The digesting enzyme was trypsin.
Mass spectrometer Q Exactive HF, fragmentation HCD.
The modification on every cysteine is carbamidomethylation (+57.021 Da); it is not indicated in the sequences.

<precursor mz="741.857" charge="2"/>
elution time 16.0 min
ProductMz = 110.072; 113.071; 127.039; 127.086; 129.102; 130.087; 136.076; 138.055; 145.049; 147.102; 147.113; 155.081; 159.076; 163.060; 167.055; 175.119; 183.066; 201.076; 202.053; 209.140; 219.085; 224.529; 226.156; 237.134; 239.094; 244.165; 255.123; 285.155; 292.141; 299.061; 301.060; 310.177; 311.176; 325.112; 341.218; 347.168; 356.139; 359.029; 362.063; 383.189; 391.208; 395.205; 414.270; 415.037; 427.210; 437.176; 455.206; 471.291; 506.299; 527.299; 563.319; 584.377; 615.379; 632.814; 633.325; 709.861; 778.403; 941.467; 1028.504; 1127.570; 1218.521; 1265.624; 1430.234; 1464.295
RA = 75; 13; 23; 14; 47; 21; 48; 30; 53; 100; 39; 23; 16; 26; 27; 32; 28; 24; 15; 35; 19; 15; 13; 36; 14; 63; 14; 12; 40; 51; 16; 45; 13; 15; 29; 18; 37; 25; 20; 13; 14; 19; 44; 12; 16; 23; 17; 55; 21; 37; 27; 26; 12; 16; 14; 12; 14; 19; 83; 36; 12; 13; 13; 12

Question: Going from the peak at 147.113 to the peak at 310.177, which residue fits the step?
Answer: Delta = 163.064; match: tyrosine (Y) (residue mass 163.063).

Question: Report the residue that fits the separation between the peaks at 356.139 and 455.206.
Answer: The two peaks differ by 99.067; this matches valine (V), residue mass 99.068.

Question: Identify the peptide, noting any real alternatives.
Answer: AM(ox)HVSYSQGPVYK
Match probability: 99%
Close rivals: none

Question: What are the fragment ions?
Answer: 1028.504 y9, 110.072 immonium H, 136.076 immonium Y, 129.102 y1-H2O, 310.177 y2, 292.141 b3-CH4SO, 147.113 y1, 356.139 b3, 1127.570 y10, 563.319 y5, 155.081 b2-CH4SO, 506.299 y4, 130.087 y1-NH3, 941.467 y8, 455.206 b4, 632.814 y11^2+, 427.210 a4, 391.208 b4-CH4SO, 778.403 y7, 709.861 p-CH4SO^2+

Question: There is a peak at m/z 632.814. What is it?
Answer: m/z 632.814 is y11^2+: the last 11 residues (HVSYSQGPVYK), charge 2+.